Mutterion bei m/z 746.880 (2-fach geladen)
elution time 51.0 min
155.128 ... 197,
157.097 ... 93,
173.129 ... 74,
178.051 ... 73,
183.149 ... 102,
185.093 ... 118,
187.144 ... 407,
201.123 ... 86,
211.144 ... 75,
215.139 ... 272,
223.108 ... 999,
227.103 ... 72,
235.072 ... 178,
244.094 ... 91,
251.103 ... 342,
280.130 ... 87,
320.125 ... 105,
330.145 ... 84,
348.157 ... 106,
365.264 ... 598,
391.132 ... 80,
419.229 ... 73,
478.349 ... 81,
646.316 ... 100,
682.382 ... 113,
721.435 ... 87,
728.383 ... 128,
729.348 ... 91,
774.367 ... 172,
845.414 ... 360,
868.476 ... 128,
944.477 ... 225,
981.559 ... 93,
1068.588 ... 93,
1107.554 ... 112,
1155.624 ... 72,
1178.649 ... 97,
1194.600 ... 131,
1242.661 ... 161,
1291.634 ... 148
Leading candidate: SYSSSLM[+15.9949]DQIPIK[+8.0142] [confident]
PTMs: oxidation on M7 and a heavy SILAC label on K13 | Molecular formula: C58[13C]6H105N13[15N]2O23S | Calculated monoisotopic mass: 1491.7370 Da | Explained intensity: 55% | Cleavages seen: 9 of 12 | Source protein: Integrator complex subunit 2 (INTS2, Q9H0H0) | Neutral mass: 1491.745 Da
Identified fragments:
155.128 ... 197 y1,
157.097 ... 93 n/a,
173.129 ... 74 internal-SL-CO,
178.051 ... 73 n/a,
183.149 ... 102 internal-IP-CO,
185.093 ... 118 n/a,
187.144 ... 407 n/a,
201.123 ... 86 internal-SL,
211.144 ... 75 internal-IP,
215.139 ... 272 n/a,
223.108 ... 999 a2,
227.103 ... 72 n/a,
235.072 ... 178 n/a,
244.094 ... 91 internal-DQ,
251.103 ... 342 b2,
280.130 ... 87 n/a,
320.125 ... 105 b3-H2O,
330.145 ... 84 n/a,
348.157 ... 106 internal-SLM[+15.9949],
365.264 ... 598 y3,
391.132 ... 80 internal-M[+15.9949]DQ,
419.229 ... 73 n/a,
478.349 ... 81 y4,
646.316 ... 100 n/a,
682.382 ... 113 n/a,
721.435 ... 87 y6,
728.383 ... 128 n/a,
729.348 ... 91 n/a,
774.367 ... 172 n/a,
845.414 ... 360 n/a,
868.476 ... 128 y7,
944.477 ... 225 n/a,
981.559 ... 93 y8,
1068.588 ... 93 y9,
1107.554 ... 112 n/a,
1155.624 ... 72 y10,
1178.649 ... 97 y11-CH4SO,
1194.600 ... 131 n/a,
1242.661 ... 161 y11,
1291.634 ... 148 n/a

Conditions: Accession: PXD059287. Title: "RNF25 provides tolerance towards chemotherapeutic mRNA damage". The biological source of the sample is Homo sapiens. Enzymatic digestion was performed using trypsin. Fragmentation was carried out by HCD, with Q Exactive Plus as the instrument.